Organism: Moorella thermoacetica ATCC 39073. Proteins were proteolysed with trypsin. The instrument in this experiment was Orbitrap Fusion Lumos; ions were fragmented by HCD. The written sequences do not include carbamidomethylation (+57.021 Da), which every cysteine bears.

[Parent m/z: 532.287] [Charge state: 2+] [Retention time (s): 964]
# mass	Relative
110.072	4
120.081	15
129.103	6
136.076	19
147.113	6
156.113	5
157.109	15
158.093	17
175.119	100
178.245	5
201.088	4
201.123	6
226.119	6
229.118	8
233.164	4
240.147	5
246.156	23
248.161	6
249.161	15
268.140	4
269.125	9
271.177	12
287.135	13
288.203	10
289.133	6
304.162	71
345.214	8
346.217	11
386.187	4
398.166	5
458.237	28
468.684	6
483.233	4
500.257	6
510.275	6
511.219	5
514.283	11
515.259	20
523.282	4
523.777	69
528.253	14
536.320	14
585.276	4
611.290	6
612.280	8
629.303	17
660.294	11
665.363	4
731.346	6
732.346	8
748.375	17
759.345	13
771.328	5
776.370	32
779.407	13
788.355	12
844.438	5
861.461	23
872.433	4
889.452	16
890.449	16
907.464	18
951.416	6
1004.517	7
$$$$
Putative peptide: RQNETFIR (0.99)
PTMs: none
Calculated monoisotopic mass: 1062.5570 Da
Intensity explained: 54%
Observed mass: 1062.559 Da
Order taken from the database: none
Labelled peaks:
120.081: Imm-F
157.109: y1-H2O
158.093: y1-NH3
175.119: y1
268.140: b2-NH3
271.177: y2-NH3
288.203: y2
500.257: a4
523.282: prec-H2O 2+
523.777: prec-NH3 2+
528.253: b4
536.320: y4
611.290: b5-H2O
612.280: b5-NH3
629.303: b5
665.363: y5
748.375: a6
759.345: b6-NH3
776.370: b6
779.407: y6
861.461: a7
872.433: b7-NH3
889.452: b7
890.449: b7 isotope
907.464: y7
Apparently also in the isolation window: IYQSDPDAR (2+), giving y2 246.156, y4 458.237, y6 660.294, y7 788.355, y8 951.416